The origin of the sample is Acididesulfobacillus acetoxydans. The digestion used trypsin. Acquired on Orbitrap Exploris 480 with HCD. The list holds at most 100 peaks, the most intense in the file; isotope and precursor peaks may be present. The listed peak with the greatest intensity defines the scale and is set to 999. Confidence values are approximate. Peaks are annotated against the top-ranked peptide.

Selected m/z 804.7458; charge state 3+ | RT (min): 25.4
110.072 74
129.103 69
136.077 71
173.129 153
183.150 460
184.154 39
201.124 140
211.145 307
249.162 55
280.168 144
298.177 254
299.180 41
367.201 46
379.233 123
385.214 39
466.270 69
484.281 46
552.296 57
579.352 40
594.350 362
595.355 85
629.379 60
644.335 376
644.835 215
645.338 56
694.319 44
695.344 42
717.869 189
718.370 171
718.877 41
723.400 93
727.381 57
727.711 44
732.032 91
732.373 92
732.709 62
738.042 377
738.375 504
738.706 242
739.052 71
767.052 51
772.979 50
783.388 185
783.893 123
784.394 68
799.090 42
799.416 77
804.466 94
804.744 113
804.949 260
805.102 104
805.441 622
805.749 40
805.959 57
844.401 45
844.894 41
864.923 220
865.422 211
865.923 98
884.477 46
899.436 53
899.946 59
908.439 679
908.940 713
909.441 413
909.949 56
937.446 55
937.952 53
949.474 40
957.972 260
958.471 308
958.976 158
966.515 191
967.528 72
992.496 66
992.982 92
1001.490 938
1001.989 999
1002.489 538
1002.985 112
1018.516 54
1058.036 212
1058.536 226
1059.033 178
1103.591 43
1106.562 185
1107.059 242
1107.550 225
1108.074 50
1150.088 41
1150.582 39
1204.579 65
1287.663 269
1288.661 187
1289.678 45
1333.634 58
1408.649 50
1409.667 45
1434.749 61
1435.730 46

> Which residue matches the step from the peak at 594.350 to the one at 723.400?
The separation is 129.050, consistent with glutamate (E) at residue mass 129.043.

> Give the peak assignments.
ion	m/z
immonium H	110.07
y1-H2O	129.10
immonium Y	136.08
a2	173.13
internal PL-CO	183.15
internal PL-CO M+1	184.15
b2	201.12
internal PL	211.15
b3-H2O	280.17
b3	298.18
b3 M+1	299.18
internal PLSVS	484.28
y10 2+	552.30
b6-H2O	579.35
y5	594.35
y5 M+1	595.36
y12 2+	644.34
y12 2+ M+1	644.84
y12 2+ M+2	645.34
y13 2+	717.87
y13 2+ M+1	718.37
y13 2+ M+2	718.88
y6	723.40
y20 3+	738.04
y20 3+ M+1	738.38
y20 3+ M+2	738.71
y21 3+	767.05
y14 2+	783.39
y14 2+ M+1	783.89
y14 2+ M+2	784.39
parent 3+	804.74
y15 2+	864.92
y15 2+ M+1	865.42
y15 2+ M+2	865.92
y16-H2O 2+	899.44
y16 2+	908.44
y16 2+ M+1	908.94
y16 2+ M+2	909.44
y16 2+ M+3	909.95
y9-NH3	949.47
y17 2+	957.97
y17 2+ M+1	958.47
y17 2+ M+2	958.98
y9	966.52
y18-H2O 2+	992.50
y18-NH3 2+	992.98
y18 2+	1001.49
y18 2+ M+1	1001.99
y18 2+ M+2	1002.49
y18 2+ M+3	1002.99
y19 2+	1058.04
y19 2+ M+1	1058.54
y19 2+ M+2	1059.03
y10	1103.59
y20 2+	1106.56
y20 2+ M+1	1107.06
y21 2+	1150.09
y21 2+ M+1	1150.58
y12	1287.66
y12 M+1	1288.66
y13	1434.75

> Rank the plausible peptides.
LSPLSVSYMFPSHGSVEPGHRK
Conf.: secure, 99%